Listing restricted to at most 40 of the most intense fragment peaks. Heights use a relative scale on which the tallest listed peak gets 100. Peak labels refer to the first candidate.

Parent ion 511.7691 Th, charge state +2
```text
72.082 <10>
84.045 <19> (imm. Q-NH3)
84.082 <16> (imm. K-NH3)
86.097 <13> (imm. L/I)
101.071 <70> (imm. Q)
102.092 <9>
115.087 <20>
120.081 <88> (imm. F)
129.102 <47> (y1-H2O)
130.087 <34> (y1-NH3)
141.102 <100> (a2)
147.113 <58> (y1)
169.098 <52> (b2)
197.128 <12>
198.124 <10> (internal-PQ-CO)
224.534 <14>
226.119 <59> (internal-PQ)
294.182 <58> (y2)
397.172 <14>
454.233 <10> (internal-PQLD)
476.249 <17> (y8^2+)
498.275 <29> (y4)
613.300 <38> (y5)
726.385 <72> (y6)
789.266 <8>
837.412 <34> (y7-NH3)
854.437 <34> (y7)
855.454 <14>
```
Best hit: APQLDGFFK - secure
Modifications: none | Mass error: +0.4 ppm | Share of listed intensity explained: 89% | Cleavages seen: 7 of 8 | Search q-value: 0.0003 | Order taken from the database: G6-F7

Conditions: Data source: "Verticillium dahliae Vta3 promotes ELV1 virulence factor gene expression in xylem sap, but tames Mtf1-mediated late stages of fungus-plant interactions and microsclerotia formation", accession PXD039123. Sampled organism(s): Verticillium dahliae JR2. Sample conditions: strain: JR2; material: mycelium; medium: potato dextrose medium; time: 5 days growth; extract: GFP-Trap pull-down eluate. Digestion protease: trypsin. Tandem mass spectra were obtained on Q Exactive HF. Charge deconvolution was applied to those fragments whose charge was readable.